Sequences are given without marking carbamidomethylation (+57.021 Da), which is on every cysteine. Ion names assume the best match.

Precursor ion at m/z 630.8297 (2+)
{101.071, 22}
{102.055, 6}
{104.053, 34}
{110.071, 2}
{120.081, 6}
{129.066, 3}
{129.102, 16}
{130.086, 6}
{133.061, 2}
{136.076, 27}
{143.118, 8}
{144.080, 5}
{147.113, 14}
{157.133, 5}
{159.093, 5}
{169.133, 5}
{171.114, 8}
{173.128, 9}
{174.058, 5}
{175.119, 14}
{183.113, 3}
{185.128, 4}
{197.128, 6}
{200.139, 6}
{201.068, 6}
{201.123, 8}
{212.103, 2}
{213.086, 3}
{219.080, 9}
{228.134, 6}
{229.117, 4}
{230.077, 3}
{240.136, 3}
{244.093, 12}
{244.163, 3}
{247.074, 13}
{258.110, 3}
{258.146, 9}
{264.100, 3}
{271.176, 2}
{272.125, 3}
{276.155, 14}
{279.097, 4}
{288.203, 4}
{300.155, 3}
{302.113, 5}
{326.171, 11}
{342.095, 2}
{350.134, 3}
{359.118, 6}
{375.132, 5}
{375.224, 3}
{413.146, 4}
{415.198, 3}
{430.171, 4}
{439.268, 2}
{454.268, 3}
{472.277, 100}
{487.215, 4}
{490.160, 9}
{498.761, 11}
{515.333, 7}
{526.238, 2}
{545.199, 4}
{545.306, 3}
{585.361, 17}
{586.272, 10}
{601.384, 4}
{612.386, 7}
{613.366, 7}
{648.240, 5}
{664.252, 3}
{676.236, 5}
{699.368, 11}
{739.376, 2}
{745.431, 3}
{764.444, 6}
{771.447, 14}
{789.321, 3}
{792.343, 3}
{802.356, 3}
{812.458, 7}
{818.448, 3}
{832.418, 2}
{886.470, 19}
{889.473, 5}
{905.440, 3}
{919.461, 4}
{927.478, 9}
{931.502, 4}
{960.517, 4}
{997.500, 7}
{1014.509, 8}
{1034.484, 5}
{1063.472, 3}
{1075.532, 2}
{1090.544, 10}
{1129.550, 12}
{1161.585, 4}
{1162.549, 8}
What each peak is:
- E immonium, 102.06
- y1-H2O, 129.10
- y1-NH3, 130.09
- Y immonium, 136.08
- a2, 143.12
- y1, 147.11
- b2, 171.11
- y5, 487.22
- y7, 699.37
- y8, 812.46
- y9, 927.48
- y10, 1090.54
- y11, 1161.59
Rank 1: VAYDLLVN(-nh3)GEGK
Match confidence: medium, 70%

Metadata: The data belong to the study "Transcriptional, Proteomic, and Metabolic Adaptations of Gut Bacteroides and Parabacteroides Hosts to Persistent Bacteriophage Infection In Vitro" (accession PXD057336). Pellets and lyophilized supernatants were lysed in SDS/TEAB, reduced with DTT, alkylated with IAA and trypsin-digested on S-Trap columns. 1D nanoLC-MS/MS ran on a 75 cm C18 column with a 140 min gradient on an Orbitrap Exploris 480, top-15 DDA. Digestion of the proteins employed trypsin. The instrument was Orbitrap Exploris 480, and the fragmentation method was HCD.